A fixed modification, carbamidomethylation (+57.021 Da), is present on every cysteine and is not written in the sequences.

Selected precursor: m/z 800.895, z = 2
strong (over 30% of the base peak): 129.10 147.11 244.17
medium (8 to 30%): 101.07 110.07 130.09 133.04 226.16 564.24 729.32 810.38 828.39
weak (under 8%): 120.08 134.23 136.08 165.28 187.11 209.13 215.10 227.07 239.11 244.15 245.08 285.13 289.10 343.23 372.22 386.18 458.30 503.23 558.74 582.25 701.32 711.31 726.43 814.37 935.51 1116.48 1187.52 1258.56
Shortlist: {"EDVTHFVCQAAVPK": 0.99}
Modifications: only the fixed ones | Elemental formula: C70H109N19O22S | Monoisotopic mass: 1599.7715 Da | Share of listed intensity explained: 92% | Backbone bonds with an ion: 9 of 13 | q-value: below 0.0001 | Protein's organism: Mus musculus | Observed mass: 1599.775 Da | Stretches of unproven order: E1-D2, V3-H5, C8-Q9
Ions assigned: {"147.11": "y1", "244.17": "y2", "343.23": "y3", "245.08": "b2", "582.25": "b5", "729.32": "b6", "828.39": "b7", "1116.48": "b9", "558.74": "b9++", "1187.52": "b10", "1258.56": "b11", "129.10": "y1-H2O", "130.09": "y1-NH3", "226.16": "y2-H2O", "227.07": "b2-H2O", "564.24": "b5-H2O", "711.31": "b6-H2O", "810.38": "b7-H2O", "701.32": "a6", "187.11": "int(DV-CO)", "215.10": "int(DV)", "239.11": "int(TH)", "285.13": "int(HF)", "289.10": "int(CQ)", "386.18": "int(THF)", "101.07": "imm Q", "110.07": "imm H", "120.08": "imm F", "133.04": "imm C(cam)"}

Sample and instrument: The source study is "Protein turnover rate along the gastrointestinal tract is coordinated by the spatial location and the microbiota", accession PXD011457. Sample source (organism): Mus musculus. Recorded for this sample: fraction: SAX fraction pH 11. Proteolysis: trypsin. The experiment used HCD for fragmentation.